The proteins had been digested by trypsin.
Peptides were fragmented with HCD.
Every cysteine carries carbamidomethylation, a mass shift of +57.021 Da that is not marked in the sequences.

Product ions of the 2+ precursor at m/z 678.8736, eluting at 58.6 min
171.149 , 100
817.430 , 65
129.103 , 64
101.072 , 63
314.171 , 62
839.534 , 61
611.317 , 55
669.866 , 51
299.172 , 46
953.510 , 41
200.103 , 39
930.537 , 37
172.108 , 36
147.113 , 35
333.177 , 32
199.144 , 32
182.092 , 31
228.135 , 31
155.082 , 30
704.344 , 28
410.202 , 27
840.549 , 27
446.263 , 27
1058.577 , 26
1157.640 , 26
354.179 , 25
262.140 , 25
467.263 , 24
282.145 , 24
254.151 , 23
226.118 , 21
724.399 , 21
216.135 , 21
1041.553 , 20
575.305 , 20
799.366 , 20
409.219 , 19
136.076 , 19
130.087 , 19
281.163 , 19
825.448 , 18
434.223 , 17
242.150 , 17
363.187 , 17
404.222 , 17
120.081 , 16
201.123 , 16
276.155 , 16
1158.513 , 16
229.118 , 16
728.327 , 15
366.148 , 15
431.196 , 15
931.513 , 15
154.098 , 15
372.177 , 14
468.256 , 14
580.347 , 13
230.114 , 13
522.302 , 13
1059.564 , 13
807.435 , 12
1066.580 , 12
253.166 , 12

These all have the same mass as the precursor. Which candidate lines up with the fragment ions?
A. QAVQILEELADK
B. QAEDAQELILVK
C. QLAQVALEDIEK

QAVQILEELADK, labeled A. Matching the b and y ions to the spectrum gives 12 for A, 3 for B and 5 for C.

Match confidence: 99%
Peak labels:
101.072: a(1)
129.103: y(1)-H2O
130.087: y(1)-NH3
147.113: y(1)
172.108: a(2)
182.092: b(2)-H2O
200.103: b(2)
262.140: y(2)
281.163: b(3)-H2O
282.145: b(3)-NH3
299.172: b(3)
333.177: y(3)
372.177: int. LEE
409.219: y(7)^2
410.202: b(4)-NH3
446.263: y(4)
522.302: b(5)-H2O
575.305: y(5)
669.866: precursor-H2O^2
704.344: y(6)
817.430: y(7)
1041.553: y(9)-NH3
1058.577: y(9)
1157.640: y(10)
Apparently also in the isolation window: VVDLMAYMASKE, charge 2, m/z 678.83; its peaks: b(2) 199.144, y(2) 276.155, b(3) 314.171, y(3) 363.187, y(4) 434.223, y(6) 728.327, y(7) 799.366, y(10) 1158.513